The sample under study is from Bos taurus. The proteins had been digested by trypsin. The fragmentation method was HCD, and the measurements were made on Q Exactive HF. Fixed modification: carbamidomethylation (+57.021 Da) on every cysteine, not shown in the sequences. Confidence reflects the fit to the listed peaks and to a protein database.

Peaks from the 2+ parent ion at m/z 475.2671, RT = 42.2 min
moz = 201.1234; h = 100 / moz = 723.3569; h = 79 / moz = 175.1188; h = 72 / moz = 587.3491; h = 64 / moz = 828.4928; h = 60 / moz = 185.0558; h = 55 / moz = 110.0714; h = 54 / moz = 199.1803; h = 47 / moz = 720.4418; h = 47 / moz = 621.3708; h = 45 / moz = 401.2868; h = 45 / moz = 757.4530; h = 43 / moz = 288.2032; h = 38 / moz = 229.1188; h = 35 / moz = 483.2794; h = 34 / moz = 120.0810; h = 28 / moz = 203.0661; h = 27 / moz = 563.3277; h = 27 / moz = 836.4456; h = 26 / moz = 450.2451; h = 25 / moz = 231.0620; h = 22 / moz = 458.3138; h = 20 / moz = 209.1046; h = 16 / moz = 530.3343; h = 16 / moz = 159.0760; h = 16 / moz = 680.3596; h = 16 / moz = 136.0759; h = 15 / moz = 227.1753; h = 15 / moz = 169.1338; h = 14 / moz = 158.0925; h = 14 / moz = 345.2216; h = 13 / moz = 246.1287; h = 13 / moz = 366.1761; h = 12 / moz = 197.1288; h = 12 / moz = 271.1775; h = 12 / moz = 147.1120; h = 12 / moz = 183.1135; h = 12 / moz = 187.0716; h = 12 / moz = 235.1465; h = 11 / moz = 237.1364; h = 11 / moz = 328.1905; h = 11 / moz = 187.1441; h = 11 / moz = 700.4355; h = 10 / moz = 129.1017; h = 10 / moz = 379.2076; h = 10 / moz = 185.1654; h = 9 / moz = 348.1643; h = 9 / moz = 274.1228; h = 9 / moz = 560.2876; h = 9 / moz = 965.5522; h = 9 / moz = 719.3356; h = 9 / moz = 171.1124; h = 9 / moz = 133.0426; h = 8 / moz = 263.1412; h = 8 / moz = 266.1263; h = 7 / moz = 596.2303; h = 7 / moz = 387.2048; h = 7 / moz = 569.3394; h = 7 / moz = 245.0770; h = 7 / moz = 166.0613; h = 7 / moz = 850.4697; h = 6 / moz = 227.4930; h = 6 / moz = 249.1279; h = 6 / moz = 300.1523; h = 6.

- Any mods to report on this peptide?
  No, nothing to report.

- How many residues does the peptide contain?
  8 residues.

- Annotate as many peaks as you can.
  y1 +R	175.1188
y3 +GF	379.2076
y4 +A	450.2451
y5 +L	563.3277
y6 +C	723.3569
y7 +L	836.4456
b2 +IL	227.1753
b3 +C	387.2048
y1-NH3	158.0925
a2	199.1803
immonium F	120.0810
immonium C(cam)	133.0426

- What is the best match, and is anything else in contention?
  ILCLAGFR
Confidence in the match: 99%
Probable co-eluting peptide: DDEVHAGLGELLR (3+, m/z 475.25): b2 231.0620, y2 288.2032, y3 401.2868, y5 587.3491, b5 596.2303, y6 700.4355, y7 757.4530, y8 828.4928, y9 965.5522